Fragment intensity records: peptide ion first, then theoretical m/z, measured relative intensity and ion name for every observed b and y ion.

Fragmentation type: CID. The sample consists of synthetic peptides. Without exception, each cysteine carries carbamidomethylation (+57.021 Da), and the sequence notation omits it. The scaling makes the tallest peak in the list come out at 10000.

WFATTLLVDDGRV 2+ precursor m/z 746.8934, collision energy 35
1306.700,300 <y12>
1219.599,100 <b11>
1162.578,800 <b10>
1159.632,6001 <y11>
1088.595,2900 <y10>
1047.551,900 <b9>
987.547,2900 <y9>
932.524,1801 <b8>
886.499,3601 <y8>
833.456,1600 <b7>
773.415,7798 <y7>
720.372,2800 <b6>
688.354,10000 <b12²⁺>
660.331,8301 <y6>
653.854,200 <y12²⁺>
607.287,600 <b5>
580.320,200 <y11²⁺>
561.263,7202 <y5>
544.801,300 <y10²⁺>
506.240,700 <b4>
446.236,1700 <y4>
405.192,1500 <b3>
334.155,1600 <b2>
331.209,1300 <y3>
274.187,100 <y2>

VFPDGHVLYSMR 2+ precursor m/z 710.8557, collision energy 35
1174.567,1200 <y10>
1077.515,100 <y9>
962.488,400 <y8>
905.466,200 <y7>
865.457,600 <b8>
768.407,400 <y6>
752.373,200 <b7>
669.339,600 <y5>
661.322,900 <y11²⁺>
653.304,200 <b6>
587.787,10000 <y10²⁺>
556.255,300 <y4>
481.747,400 <y8²⁺>
393.191,100 <y3>

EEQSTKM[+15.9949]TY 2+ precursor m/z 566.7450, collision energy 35
951.409,1875 <b8>
874.398,1250 <y7>
850.361,3125 <b7>
746.339,4375 <y6>
703.326,1250 <b6>
659.307,1875 <y5>
575.231,1250 <b5>
558.259,10000 <y4>
502.224,2500 <y8²⁺>
476.208,6250 <b8²⁺>
474.183,1250 <b4>
437.702,5000 <y7²⁺>
430.164,1875 <y3>
283.129,5625 <y2>
259.092,1250 <b2>
182.081,5000 <y1>

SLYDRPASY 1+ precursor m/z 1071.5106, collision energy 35
984.479,200 <y8>
890.437,2100 <b8>
871.394,400 <y7>
803.405,500 <b7>
708.331,400 <y6>
635.315,5498 <b5>
593.304,10000 <y5>
479.214,300 <b4>
437.203,1200 <y4>
364.187,100 <b3>

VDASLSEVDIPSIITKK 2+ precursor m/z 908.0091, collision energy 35
1668.905,100 <b16>
1529.879,100 <y14>
1442.846,500 <y13>
1439.763,200 <b14>
1329.762,4099 <y12>
1326.679,300 <b13>
1242.730,2300 <y11>
1113.688,4099 <y10>
1029.510,1100 <b10>
1014.619,6499 <y9>
916.426,700 <b9>
899.592,4500 <y8>
858.475,500 <y16²⁺>
801.399,6001 <b8>
786.508,10000 <y7>
765.443,700 <y14²⁺>
721.927,800 <y13²⁺>
702.330,1100 <b7>
689.456,400 <y6>
665.385,800 <y12²⁺>
621.869,200 <y11²⁺>
602.424,200 <y5>
573.288,200 <b6>
557.348,200 <y10²⁺>
507.813,200 <y9²⁺>
489.340,1000 <y4>
486.256,500 <b5>
450.300,100 <y8²⁺>
376.255,700 <y3>
373.172,200 <b4>

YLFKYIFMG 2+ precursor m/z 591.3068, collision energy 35
1018.543,200 <y8>
975.534,10000 <b7>
905.459,9800 <y7>
828.465,5200 <b6>
758.391,1400 <y6>
715.381,600 <b5>
630.296,400 <y5>
553.791,5898 <b8²⁺>
552.318,900 <b4>
509.775,400 <y8²⁺>
488.271,2500 <b7²⁺>
467.232,400 <y4>
453.233,200 <y7²⁺>
424.223,800 <b3>
354.148,2200 <y3>
277.155,2800 <b2>
276.663,300 <b4²⁺>
207.080,1400 <y2>

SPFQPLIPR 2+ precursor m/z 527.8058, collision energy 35
870.520,900 <y7>
783.440,1500 <b7>
723.451,1400 <y6>
670.356,200 <b6>
595.393,10000 <y5>
498.340,400 <y4>
484.290,1100 <y8²⁺>
460.219,3501 <b4>
435.763,700 <y7²⁺>
385.256,500 <y3>
332.160,600 <b3>
298.200,300 <y5²⁺>
272.172,1700 <y2>
185.092,200 <b2>
175.119,200 <y1>

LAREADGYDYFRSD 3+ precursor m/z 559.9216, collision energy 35
1022.421,100 <y8>
991.448,1899 <b9>
965.400,100 <y7>
876.421,2100 <b8>
802.337,6299 <y6>
782.837,200 <y13²⁺>
772.860,1500 <b13²⁺>
747.318,500 <y12²⁺>
729.344,3899 <b12²⁺>
713.358,1200 <b7>
687.310,6201 <y5>
669.268,200 <y11²⁺>
656.336,1300 <b6>
651.293,1200 <b11²⁺>
577.759,2200 <b10²⁺>
569.228,700 <y9²⁺>
541.309,700 <b5>
524.246,10000 <y4>
511.714,400 <y8²⁺>
496.228,7100 <b9²⁺>
483.204,500 <y7²⁺>
470.272,200 <b4>
438.714,2000 <b8²⁺>
401.672,1500 <y6²⁺>
377.178,2300 <y3>
357.182,400 <b7²⁺>
344.158,2300 <y5²⁺>
341.230,600 <b3>
328.672,400 <b6²⁺>
221.077,600 <y2>

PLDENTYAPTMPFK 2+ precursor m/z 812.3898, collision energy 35
1526.720,200 <y13>
1477.667,300 <b13>
1413.635,2900 <y12>
1298.609,900 <y11>
1233.546,1700 <b11>
1169.566,2100 <y10>
1102.505,300 <b10>
1055.523,2400 <y9>
954.475,4700 <y8>
904.405,2000 <b8>
833.368,800 <b7>
791.412,6299 <y7>
763.863,100 <y13²⁺>
720.375,10000 <y6>
670.304,600 <b6>
623.322,400 <y5>
569.257,1000 <b5>
528.265,200 <y9²⁺>
522.274,600 <y4>
455.214,1200 <b4>
391.234,3999 <y3>
326.171,1200 <b3>
294.181,200 <y2>

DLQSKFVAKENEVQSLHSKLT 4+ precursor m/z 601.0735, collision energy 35
1021.021,200 <b18²⁺>
1017.573,300 <b9>
1012.579,200 <y9>
979.539,100 <y17²⁺>
977.505,300 <b17²⁺>
915.491,800 <y16²⁺>
913.510,600 <y8>
908.976,400 <b16²⁺>
889.478,1200 <b8>
852.434,800 <b15²⁺>
841.957,800 <y15²⁺>
818.441,1300 <b7>
808.918,600 <b14²⁺>
792.423,1200 <y14²⁺>
785.452,1400 <y7>
762.753,3999 <y20³⁺>
761.409,5098 <b20³⁺>
756.904,1400 <y13²⁺>
744.888,1300 <b13²⁺>
725.059,1300 <y19³⁺>
723.715,5498 <b19³⁺>
719.372,3899 <b6>
698.420,700 <y6>
695.354,2300 <b12²⁺>
692.857,1000 <y12²⁺>
682.372,1300 <y18³⁺>
681.016,1000 <b18³⁺>
653.362,800 <y17³⁺>
652.006,1200 <b17³⁺>
630.833,600 <b11²⁺>
628.336,800 <y11²⁺>
610.663,600 <y16³⁺>
585.336,4099 <y5>
573.811,1000 <b10²⁺>
572.304,10000 <b5>
571.314,2100 <y10²⁺>
568.625,2200 <b15³⁺>
561.641,800 <y15³⁺>
539.614,4099 <b14³⁺>
528.618,1200 <y14³⁺>
509.290,200 <b9²⁺>
506.793,900 <y9²⁺>
504.939,1000 <y13³⁺>
496.928,200 <b13³⁺>
463.905,100 <b12³⁺>
462.240,200 <y12³⁺>
457.259,300 <y8²⁺>
448.277,1801 <y4>
445.243,200 <b8²⁺>
444.209,500 <b4>
419.226,200 <y11³⁺>
409.724,200 <b7²⁺>
393.229,600 <y7²⁺>
361.245,300 <y3>
357.177,500 <b3>
349.713,200 <y6²⁺>
339.862,100 <b9³⁺>
338.198,100 <y9³⁺>
293.171,900 <y5²⁺>
233.150,400 <y2>
229.118,1000 <b2>

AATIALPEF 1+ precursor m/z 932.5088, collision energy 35
861.472,862 <y8>
790.435,1035 <y7>
767.430,2932 <b8>
689.387,690 <y6>
638.387,1035 <b7>
576.303,1035 <y5>
541.334,10000 <b6>
505.266,2069 <y4>
428.250,2069 <b5>
392.182,3276 <y3>

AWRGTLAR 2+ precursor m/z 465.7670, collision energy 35
756.415,10000 <b7>
685.378,3442 <b6>
673.410,492 <y6>
572.294,820 <b5>
517.309,8853 <y5>
460.288,820 <y4>
430.248,984 <y7²⁺>
414.225,2788 <b3>
378.711,492 <b7²⁺>
359.240,492 <y3>
343.193,328 <b6²⁺>
337.209,1147 <y6²⁺>
259.158,328 <y5²⁺>
258.124,2295 <b2>
246.156,328 <y2>
230.648,328 <y4²⁺>
175.119,5244 <y1>

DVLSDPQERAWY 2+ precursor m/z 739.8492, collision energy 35
1297.617,645 <b11>
1264.596,161 <y10>
1151.512,1613 <y9>
1111.538,7905 <b10>
1064.480,1451 <y8>
1040.501,806 <b9>
949.453,3225 <y7>
884.400,968 <b8>
755.357,161 <b7>
724.341,323 <y5>
682.336,161 <y11²⁺>
649.312,10000 <b11²⁺>
632.801,1774 <y10²⁺>
627.298,968 <b6>
595.299,806 <y4>
576.259,484 <y9²⁺>
556.273,1129 <b10²⁺>
530.246,968 <b5>
520.754,323 <b9²⁺>
475.230,323 <y7²⁺>
439.198,161 <y3>
415.219,806 <b4>
368.160,1451 <y2>
328.187,968 <b3>
215.103,323 <b2>